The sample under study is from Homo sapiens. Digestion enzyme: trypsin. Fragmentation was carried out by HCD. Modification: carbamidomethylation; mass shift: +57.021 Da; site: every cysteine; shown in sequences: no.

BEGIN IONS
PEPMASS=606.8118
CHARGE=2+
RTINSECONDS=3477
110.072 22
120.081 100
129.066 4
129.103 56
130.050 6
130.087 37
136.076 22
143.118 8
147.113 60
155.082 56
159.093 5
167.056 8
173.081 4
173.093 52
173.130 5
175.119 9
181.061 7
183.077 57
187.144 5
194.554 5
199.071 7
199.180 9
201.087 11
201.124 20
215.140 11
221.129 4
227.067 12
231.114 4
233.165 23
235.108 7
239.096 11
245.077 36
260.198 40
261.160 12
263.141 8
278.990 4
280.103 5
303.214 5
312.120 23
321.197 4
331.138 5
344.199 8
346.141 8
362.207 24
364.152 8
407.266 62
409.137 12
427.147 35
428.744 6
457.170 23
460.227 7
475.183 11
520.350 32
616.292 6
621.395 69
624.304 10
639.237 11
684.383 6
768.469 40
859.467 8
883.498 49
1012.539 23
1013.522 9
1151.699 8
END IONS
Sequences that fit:
1. EAEDFTIFIK, 0.85
Error: +1.4 ppm | Explained intensity: 71% | Cleavages seen: 8 of 9 | Measured neutral mass: 1211.609 Da | Stretches of unproven order: E1-A2
Assignments: {"y1": 147.11, "y2": 260.20, "y3": 407.27, "y4": 520.35, "y5": 621.40, "y6": 768.47, "y7": 883.50, "y8": 1012.54, "b2": 201.09, "y1-H2O": 129.10, "y1-NH3": 130.09, "b2-H2O": 183.08, "b3-H2O": 312.12, "b4-H2O": 427.15, "a2": 173.09, "TI-CO internal": 187.14, "TI internal": 215.14, "ED-H2O internal": 227.07, "IF-CO internal": 233.17, "ED internal": 245.08, "IF internal": 261.16, "FTI-H2O internal": 344.20, "DFT-H2O internal": 346.14, "FTI internal": 362.21, "DFT internal": 364.15, "immonium F": 120.08}